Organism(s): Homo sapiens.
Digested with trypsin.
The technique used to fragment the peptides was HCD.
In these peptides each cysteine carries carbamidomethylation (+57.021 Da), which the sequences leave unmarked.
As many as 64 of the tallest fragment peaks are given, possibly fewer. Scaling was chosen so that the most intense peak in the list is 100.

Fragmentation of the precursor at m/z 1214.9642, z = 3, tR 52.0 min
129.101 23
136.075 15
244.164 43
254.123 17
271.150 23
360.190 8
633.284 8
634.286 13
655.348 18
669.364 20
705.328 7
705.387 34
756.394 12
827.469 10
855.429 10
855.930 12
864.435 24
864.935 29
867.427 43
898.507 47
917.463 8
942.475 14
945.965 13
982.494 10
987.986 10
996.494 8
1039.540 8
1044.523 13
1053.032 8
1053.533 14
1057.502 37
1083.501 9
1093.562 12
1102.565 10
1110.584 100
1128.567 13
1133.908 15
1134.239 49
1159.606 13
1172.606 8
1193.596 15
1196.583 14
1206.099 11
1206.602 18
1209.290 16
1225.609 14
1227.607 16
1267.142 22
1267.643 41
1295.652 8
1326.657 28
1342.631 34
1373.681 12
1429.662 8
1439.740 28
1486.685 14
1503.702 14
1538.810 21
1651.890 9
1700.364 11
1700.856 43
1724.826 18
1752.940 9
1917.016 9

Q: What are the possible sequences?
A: NRPTSISWDGLDSGKLYTLVLTDPDAPSRKDPK
Confidence in the match: confident

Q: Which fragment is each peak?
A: y1-18 (129.101); imm. Y (136.075); y2 (244.164); b2-17 (254.123); b2 (271.150); b6 (669.364); b7 (756.394); y7 (827.469); b16-18^2 (855.429); b16-18^2 M+1 (855.930); b16^2 (864.435); b16^2 M+1 (864.935); y8 (898.507); b8 (942.475); b17^2 (945.965); b18^2 (996.494); b19-17^2 (1044.523); b19^2 (1053.032); b19^2 M+1 (1053.533); b9 (1057.502); y10-17 (1093.562); b20^2 (1102.565); y10 (1110.584); precursor-17^3 (1209.290); y11 (1225.609); b11 (1227.607); b23^2 (1267.142); b23^2 M+1 (1267.643); y12 (1326.657); b12 (1342.631); b13 (1429.662); y13 (1439.740); b14 (1486.685); y14 (1538.810); y15 (1651.890); b31^2 (1700.364); b31^2 M+1 (1700.856); y16 (1752.940)

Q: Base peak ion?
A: Peak at m/z 1110.584, assigned y10: the last 10 residues (PDAPSRKDPK), charge 1+.

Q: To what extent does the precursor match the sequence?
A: Theoretical m/z 1214.9636; mass error +0.5 ppm.

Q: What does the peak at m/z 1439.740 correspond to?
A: For m/z 1439.740, the assignment is y13: the last 13 residues (LTDPDAPSRKDPK), charge 1+.

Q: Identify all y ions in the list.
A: y2, y7, y8, y10, y11, y12, y13, y14, y15 and y16.